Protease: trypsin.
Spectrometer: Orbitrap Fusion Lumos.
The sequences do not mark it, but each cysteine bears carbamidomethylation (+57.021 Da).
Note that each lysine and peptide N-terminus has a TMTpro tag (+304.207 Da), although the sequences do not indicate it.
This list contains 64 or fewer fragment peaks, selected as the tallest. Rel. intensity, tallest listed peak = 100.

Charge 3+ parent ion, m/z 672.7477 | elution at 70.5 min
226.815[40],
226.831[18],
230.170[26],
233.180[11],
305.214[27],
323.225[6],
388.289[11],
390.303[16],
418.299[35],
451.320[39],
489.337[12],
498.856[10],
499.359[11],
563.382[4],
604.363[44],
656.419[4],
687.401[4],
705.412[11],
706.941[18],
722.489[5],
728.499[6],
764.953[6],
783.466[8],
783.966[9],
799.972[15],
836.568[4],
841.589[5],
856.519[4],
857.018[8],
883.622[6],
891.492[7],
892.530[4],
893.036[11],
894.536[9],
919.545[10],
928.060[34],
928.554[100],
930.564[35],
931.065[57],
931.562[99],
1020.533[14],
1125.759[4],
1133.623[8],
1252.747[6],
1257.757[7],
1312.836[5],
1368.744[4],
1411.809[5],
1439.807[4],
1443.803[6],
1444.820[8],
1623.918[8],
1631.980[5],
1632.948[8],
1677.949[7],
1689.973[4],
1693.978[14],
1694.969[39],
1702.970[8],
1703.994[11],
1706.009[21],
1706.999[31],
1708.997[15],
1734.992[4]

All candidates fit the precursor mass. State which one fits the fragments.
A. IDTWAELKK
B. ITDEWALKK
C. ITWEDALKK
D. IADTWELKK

D, peptide IADTWELKK.

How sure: 99%
Fragment ions: 305.214 (whole tag) | 390.303 (a1) | 418.299 (b1) | 451.320 (y1) | 489.337 (b2) | 498.856 (y3^2) | 499.359 (y3^2 isotope) | 563.382 (y4^2) | 604.363 (b3) | 656.419 (y5^2) | 687.401 (b4-H2O) | 705.412 (b4) | 706.941 (y6^2) | 783.466 (b8^2) | 783.966 (b8^2 isotope) | 799.972 (y8^2) | 883.622 (y2) | 891.492 (b5) | 1020.533 (b6) | 1125.759 (y4) | 1133.623 (b7)